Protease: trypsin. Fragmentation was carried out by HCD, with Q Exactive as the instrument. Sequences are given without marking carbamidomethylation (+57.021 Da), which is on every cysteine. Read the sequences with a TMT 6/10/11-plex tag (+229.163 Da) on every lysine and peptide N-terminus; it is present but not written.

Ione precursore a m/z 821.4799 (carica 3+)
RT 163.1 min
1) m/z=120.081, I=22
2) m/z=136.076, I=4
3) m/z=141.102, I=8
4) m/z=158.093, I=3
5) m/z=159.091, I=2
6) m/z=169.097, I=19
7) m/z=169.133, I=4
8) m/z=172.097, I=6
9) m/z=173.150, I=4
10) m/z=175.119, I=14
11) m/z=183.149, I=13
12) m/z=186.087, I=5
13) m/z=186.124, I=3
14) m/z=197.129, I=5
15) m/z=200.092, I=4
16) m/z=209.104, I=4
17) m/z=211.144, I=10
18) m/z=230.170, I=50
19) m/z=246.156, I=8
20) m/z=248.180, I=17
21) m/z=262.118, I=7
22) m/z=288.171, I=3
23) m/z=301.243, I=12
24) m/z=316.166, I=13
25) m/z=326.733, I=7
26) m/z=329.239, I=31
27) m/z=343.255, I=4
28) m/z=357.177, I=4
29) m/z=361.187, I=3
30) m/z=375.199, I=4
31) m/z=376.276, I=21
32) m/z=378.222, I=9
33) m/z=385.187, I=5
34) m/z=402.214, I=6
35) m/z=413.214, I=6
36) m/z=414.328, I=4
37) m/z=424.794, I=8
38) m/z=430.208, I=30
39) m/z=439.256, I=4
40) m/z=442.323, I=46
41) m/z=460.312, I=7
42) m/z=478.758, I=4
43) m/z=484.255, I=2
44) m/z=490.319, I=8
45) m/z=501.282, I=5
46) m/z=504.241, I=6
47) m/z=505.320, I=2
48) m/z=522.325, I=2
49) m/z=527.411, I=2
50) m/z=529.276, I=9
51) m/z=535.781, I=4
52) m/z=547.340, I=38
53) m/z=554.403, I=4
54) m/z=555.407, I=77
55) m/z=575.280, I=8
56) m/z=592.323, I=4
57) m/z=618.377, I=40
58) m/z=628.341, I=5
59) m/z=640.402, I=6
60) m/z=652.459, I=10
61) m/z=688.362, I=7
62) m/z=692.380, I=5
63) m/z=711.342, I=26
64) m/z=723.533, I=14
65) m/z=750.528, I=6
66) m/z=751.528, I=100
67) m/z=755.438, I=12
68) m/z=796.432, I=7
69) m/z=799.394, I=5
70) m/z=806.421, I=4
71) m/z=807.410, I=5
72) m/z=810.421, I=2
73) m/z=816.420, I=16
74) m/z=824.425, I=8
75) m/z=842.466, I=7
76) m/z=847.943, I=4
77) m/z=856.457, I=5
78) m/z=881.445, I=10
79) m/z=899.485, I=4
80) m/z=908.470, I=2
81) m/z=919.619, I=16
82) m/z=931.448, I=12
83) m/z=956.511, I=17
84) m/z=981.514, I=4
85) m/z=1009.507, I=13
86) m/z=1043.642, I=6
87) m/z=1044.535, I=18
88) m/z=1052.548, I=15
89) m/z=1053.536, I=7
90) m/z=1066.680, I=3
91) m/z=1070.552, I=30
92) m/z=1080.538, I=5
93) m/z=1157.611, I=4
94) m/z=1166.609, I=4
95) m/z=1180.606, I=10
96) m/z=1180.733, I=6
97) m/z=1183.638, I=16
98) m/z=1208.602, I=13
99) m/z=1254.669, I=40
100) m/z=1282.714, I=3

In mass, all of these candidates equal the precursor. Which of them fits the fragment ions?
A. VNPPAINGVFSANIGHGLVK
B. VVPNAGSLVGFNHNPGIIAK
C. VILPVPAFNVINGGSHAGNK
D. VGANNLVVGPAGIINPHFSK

Answer C: VILPVPAFNVINGGSHAGNK. Ion matches (b and y): 2 for A, 2 for B, 24 for C and 2 for D.

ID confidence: confident
Matched peaks: {"imm F": 120.081, "PA-CO internal": 141.102, "PA internal": 169.097, "PV-CO internal": 169.133, "LP-CO internal": 183.149, "PV internal": 197.129, "HA internal": 209.104, "LP internal": 211.144, "tag ion": 230.170, "FN internal": 262.118, "a1": 301.243, "PAF internal": 316.166, "b1": 329.239, "FNV internal": 361.187, "y1": 376.276, "y5++": 378.222, "a2": 414.328, "PAFN internal": 430.208, "b2": 442.323, "y8++": 478.758, "y2": 490.319, "a3": 527.411, "PAFNV internal": 529.276, "y9++": 535.781, "y3": 547.340, "b3": 555.407, "y10++": 592.323, "y4": 618.377, "b4": 652.459, "a5": 723.533, "b5": 751.528, "y5": 755.438, "y6": 842.466, "y15-NH3++": 847.943, "y15++": 856.457, "y7": 899.485, "b7": 919.619, "y8": 956.511, "y9-H2O": 1052.548, "y9-NH3": 1053.536, "b8": 1066.680, "y9": 1070.552, "y10-NH3": 1166.609, "b9": 1180.733, "y10": 1183.638, "y11": 1282.714}